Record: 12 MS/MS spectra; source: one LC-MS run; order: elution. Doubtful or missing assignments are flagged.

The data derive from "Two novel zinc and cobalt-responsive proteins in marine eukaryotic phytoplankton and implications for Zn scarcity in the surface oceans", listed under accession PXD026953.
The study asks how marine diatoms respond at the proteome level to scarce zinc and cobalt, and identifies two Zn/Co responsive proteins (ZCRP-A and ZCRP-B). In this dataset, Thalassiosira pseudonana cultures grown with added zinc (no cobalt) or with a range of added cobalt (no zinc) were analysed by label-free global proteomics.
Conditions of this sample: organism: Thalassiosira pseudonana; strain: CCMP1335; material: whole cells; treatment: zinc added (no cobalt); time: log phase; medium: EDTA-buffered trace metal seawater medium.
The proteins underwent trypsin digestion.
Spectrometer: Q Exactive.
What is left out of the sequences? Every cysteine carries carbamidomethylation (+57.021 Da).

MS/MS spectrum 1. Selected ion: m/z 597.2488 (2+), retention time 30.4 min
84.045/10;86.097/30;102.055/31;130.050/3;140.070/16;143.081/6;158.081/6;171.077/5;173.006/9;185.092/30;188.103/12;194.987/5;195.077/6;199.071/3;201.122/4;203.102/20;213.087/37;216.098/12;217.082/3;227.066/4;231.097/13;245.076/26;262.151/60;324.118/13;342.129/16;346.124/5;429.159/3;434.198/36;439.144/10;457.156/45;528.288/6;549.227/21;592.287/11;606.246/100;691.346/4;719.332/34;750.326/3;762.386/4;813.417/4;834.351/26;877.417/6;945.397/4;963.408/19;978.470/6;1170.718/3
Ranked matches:
- ETEDLGDGDSR	0.99
PTMs: none | Bonds covered: 7 of 10 | Stretches of unproven order: E1-T2, G8-D9, S10-R11
Assigned peaks:
262.15  y2 +SR
434.20  y4 +GD
549.23  y5 +D
606.25  y6 +G
719.33  y7 +L
834.35  y8 +D
963.41  y9 +E
231.10  b2 +ET
945.40  y9-H2O
213.09  b2-H2O
342.13  b3-H2O
457.16  b4-H2O
102.06  a1
203.10  a2
217.08  ED-CO internal
227.07  ED-H2O internal
245.08  ED internal
346.12  TED internal
84.05  Imm-E-H2O
86.10  Imm-L/I

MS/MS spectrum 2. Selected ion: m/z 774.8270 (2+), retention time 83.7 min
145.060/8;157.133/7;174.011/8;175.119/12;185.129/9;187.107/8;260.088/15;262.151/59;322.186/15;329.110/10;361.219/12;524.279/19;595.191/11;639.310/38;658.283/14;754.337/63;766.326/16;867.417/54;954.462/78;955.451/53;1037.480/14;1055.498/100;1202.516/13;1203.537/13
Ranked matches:
- SGDSM[+15.9949]TSLDDYVSR	0.99
PTMs: oxidation on M5 | Bonds covered: 11 of 13 | Stretches of unproven order: S1-G2, S4-M5
Assigned peaks:
175.12  y1 +R
262.15  y2 +S
361.22  y3 +V
524.28  y4 +Y
639.31  y5 +D
754.34  y6 +D
867.42  y7 +L
954.46  y8 +S
1055.50  y9 +T
145.06  b2 +SG
260.09  b3 +D
1037.48  y9-H2O
329.11  b4-H2O
187.11  VS internal

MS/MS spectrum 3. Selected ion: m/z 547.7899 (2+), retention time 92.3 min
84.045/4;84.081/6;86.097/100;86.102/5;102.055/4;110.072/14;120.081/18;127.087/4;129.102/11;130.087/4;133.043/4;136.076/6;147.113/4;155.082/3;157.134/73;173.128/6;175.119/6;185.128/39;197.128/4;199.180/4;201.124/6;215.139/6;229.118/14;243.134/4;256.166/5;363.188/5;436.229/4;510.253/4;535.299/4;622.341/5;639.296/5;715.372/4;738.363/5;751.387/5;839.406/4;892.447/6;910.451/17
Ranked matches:
- AIATVEFTDK	0.99
PTMs: none | Bonds covered: 7 of 9 | Stretches of unproven order: A1-I2, T8-D9
Assigned peaks:
147.11  y1 +K
363.19  y3 +TD
510.25  y4 +F
639.30  y5 +E
738.36  y6 +V
839.41  y7 +T
910.45  y8 +A
185.13  b2 +AI
256.17  b3 +A
129.10  y1-H2O
130.09  y1-NH3
892.45  y8-H2O
157.13  a2
173.13  TV-CO internal
201.12  TV internal
229.12  VE internal
84.05  Imm-E-H2O
84.08  Imm-K-NH3
86.10  Imm-L/I
102.06  Imm-E
120.08  Imm-F

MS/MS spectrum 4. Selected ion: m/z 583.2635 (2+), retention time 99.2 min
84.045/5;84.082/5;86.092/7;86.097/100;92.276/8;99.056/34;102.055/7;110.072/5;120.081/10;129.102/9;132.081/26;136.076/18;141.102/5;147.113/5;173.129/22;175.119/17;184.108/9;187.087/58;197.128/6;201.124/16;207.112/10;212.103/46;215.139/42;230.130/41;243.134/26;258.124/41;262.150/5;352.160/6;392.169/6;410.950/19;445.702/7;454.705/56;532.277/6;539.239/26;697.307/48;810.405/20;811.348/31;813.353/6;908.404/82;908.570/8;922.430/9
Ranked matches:
- AWPNSAFCGR	0.99
PTMs: only the fixed ones | Bonds covered: 6 of 9 | Stretches of unproven order: A1-W2, S5-A6, C8-G9
Assigned peaks:
175.12  y1 +R
392.17  y3 +CG
539.24  y4 +F
697.31  y6 +SA
811.35  y7 +N
908.40  y8 +P
454.71  y8++
258.12  b2 +AW
445.70  y8-H2O++
230.13  a2
120.08  Imm-F

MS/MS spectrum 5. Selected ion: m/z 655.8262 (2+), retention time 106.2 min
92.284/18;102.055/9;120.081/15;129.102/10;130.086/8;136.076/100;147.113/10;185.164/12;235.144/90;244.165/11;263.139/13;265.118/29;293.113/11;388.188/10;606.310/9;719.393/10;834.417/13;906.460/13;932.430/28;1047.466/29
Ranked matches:
- EYLADLSDTGVK	0.90
PTMs: none | Bonds covered: 5 of 11 | Stretches of unproven order: E1-Y2, L3-A4, S7-V11
Assigned peaks:
147.11  y1 +K
606.31  y6
719.39  y7 +L
834.42  y8 +D
293.11  b2 +EY
129.10  y1-H2O
130.09  y1-NH3
388.19  b3-H2O
1047.47  b10-H2O
102.06  a1
265.12  a2
136.08  Imm-Y

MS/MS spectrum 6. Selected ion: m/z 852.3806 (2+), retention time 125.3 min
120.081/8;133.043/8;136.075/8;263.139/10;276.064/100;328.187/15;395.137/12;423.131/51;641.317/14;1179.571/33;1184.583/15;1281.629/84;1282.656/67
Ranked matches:
- CDFPGGSSADLYSSIK	0.60
- something unlisted	0.40
Assigned peaks:
1184.58  y12
1281.63  y13 +P
641.32  y13++
276.06  b2 +CD
423.13  b3 +F
133.04  a1
395.14  a3
120.08  Imm-F
136.08  Imm-Y

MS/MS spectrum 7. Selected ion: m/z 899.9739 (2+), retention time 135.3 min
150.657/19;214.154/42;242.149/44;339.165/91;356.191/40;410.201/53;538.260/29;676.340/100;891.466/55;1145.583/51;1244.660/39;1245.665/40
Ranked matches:
- QLNAQVELLNGPNNFK	0.90
PTMs: none | Bonds covered: 5 of 15 | Stretches of unproven order: Q1-L2, A4-Q5, E7-N10, G11-K16
Assigned peaks:
676.34  y6
1145.58  y10
1244.66  y11 +V
242.15  b2 +QL
356.19  b3 +N
339.17  b3-NH3
410.20  b4-NH3
538.26  b5-NH3
214.15  a2
891.47  precursor-NH3++
1245.67  y11 13C

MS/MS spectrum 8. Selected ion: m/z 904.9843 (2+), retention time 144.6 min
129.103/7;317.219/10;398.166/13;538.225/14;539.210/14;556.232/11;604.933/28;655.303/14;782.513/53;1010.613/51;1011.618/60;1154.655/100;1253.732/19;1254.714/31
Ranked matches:
- ASGPNEVGSPMPGVIVGLK	0.90
PTMs: none | Bonds covered: 5 of 18 | Stretches of unproven order: A1-E6, G8-S9, P10-M11, P12-V16, G17-K19
Assigned peaks:
317.22  y3 +GLK
782.51  y8
1010.61  y10 +PM
1154.66  y12 +GS
1253.73  y13 +V
556.23  b6
655.30  b7 +V
129.10  y1-H2O
538.23  b6-H2O
539.21  b6-NH3
398.17  GPNE internal
1011.62  y10 13C

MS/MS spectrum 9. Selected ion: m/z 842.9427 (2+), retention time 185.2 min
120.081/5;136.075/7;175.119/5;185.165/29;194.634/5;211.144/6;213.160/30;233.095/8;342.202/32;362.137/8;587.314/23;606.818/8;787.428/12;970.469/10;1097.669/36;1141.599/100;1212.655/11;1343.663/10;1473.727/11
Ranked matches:
- VIEMAPAWSLPDSLR	0.99
PTMs: none | Bonds covered: 7 of 14 | Stretches of unproven order: V1-I2, P6-W8, S9-L10, P11-L14
Assigned peaks:
175.12  y1 +R
587.31  y5
787.43  y7 +SL
1141.60  y10 +PAW
1212.66  y11 +A
606.82  y11++
1343.66  y12 +M
213.16  b2 +VI
342.20  b3 +E
185.17  a2
211.14  LP internal

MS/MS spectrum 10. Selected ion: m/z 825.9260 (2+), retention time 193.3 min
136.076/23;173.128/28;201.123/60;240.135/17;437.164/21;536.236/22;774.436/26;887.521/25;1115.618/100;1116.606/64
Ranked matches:
- VTGYDPMLSIENALK	0.90
PTMs: none | Bonds covered: 4 of 14 | Stretches of unproven order: V1-T2, G3-D5, P6-M7, S9-K15
Assigned peaks:
774.44  y7
887.52  y8 +L
1115.62  y10 +PM
201.12  b2 +VT
536.24  b5 +GYD
240.14  b3-H2O
173.13  a2
437.16  TGYD internal
136.08  Imm-Y

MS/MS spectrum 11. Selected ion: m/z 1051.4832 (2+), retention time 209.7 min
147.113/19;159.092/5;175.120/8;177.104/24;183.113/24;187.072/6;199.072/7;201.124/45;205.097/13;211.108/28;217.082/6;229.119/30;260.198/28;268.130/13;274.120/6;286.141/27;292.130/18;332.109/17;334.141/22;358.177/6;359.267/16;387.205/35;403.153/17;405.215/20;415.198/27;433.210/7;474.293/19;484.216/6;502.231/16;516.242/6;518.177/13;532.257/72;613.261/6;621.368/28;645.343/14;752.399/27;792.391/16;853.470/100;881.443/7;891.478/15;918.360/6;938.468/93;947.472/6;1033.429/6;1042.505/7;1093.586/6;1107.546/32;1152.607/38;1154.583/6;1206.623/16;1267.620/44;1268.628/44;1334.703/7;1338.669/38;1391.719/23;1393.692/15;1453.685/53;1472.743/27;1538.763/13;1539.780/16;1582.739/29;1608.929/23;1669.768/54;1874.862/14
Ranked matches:
- EVGFSEDADTLGEMFDVIK	0.99
PTMs: none | Bonds covered: 16 of 18 | Stretches of unproven order: E1-V2, T10-L11
Assigned peaks:
147.11  y1 +K
260.20  y2 +I
359.27  y3 +V
474.29  y4 +D
621.37  y5 +F
752.40  y6 +M
881.44  y7 +E
938.47  y8 +G
1152.61  y10 +TL
1267.62  y11 +D
1338.67  y12 +A
1453.69  y13 +D
1582.74  y14 +E
1669.77  y15 +S
229.12  b2 +EV
286.14  b3 +G
433.21  b4 +F
211.11  b2-H2O
268.13  b3-H2O
415.20  b4-H2O
502.23  b5-H2O
201.12  a2
405.22  a4
177.10  GF-CO internal
187.07  DA internal
199.07  SE-H2O internal
205.10  GF internal
217.08  SE internal
274.12  GFS-H2O internal
292.13  GFS internal
332.11  SED internal
1268.63  y11 13C

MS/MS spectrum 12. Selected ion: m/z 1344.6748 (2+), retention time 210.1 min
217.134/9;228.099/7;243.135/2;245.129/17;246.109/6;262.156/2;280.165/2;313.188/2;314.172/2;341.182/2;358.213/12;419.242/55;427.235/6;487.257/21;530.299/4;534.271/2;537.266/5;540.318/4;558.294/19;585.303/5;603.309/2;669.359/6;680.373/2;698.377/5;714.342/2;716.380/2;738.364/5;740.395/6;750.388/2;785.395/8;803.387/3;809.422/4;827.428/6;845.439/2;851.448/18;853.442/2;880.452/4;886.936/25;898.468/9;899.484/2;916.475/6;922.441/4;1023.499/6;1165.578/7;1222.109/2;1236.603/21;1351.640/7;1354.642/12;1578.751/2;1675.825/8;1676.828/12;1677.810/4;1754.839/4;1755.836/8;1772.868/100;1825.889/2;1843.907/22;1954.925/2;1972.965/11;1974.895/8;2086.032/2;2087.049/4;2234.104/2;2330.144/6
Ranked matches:
- SASLPFLEAPPNLDGGVGDLGFDPFR	0.99
PTMs: none | Bonds covered: 15 of 25 | Stretches of unproven order: S1-S3, P5-F6, N12-L13, G15-V17, G18-D19, G21-F22, P24-R26
Assigned peaks:
419.24  y3 +PFR
534.27  y4 +D
738.36  y6 +GF
851.45  y7 +L
1023.50  y9 +GD
1236.60  y12 +GGV
1351.64  y13 +D
1578.75  y15 +NL
1675.83  y16 +P
1772.87  y17 +P
886.94  y17++
1843.91  y18 +A
922.44  y18++
1972.97  y19 +E
2086.03  y20 +L
2330.14  y22 +PF
1165.58  y22++
1222.11  y23++ +L
246.11  b3 +SAS
603.31  b6 +LPF
845.44  b8 +LE
916.48  b9 +A
1754.84  y17-H2O
1755.84  y17-NH3
1825.89  y18-H2O
1954.93  y19-H2O
228.10  b3-H2O
341.18  b4-H2O
585.30  b6-H2O
698.38  b7-H2O
827.43  b8-H2O
898.47  b9-H2O
217.13  PF-CO internal
243.14  LE internal
245.13  PF internal
314.17  LEA internal
358.21  LPF internal
487.26  PFLE internal
537.27  PPNLD internal
558.29  PFLEA internal
1676.83  y16 13C
2087.05  y20 13C